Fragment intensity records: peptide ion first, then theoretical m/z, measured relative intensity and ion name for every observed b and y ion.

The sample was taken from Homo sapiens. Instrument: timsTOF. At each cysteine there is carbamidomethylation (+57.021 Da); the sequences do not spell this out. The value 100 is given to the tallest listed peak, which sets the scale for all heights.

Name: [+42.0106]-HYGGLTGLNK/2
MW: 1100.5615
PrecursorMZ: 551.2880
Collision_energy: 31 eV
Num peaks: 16
261.156 12 y2
343.140 29 b2
374.240 10 y3
400.162 19 b3
431.261 19 y4
457.183 17 b4
532.309 19 y5
570.267 13 b5
645.393 10 y6
671.315 11 b6
702.414 23 y7
728.336 7 b7
759.436 100 y8
841.420 23 b8
922.499 24 y9
955.463 10 b9

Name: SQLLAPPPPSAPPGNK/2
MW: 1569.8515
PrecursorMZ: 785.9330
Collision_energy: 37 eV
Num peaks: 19
216.098 42 b2
318.177 19 y3
329.182 82 b3
415.230 25 y4
442.266 62 b4
512.283 20 y5
513.303 100 b5
583.320 24 y6
610.356 29 b6
670.352 27 y7
767.405 31 y8
804.461 25 b8
864.457 32 y9
961.510 44 y10
1058.563 65 y11
1059.583 20 b11
1129.600 19 y12
1156.636 25 b12
1242.684 21 y13

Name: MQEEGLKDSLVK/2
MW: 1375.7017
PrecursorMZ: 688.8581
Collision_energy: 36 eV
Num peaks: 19
260.106 62 b2
359.265 72 y3
389.149 67 b3
446.297 68 y4
518.192 86 b4
561.324 73 y5
575.213 100 b5
688.297 31 b6
689.419 48 y6
802.503 72 y7
816.392 31 b7
859.525 73 y8
931.419 83 b8
988.567 38 y9
1018.451 44 b9
1117.610 39 y10
1131.535 29 b10
1230.604 92 b11
1245.668 38 y11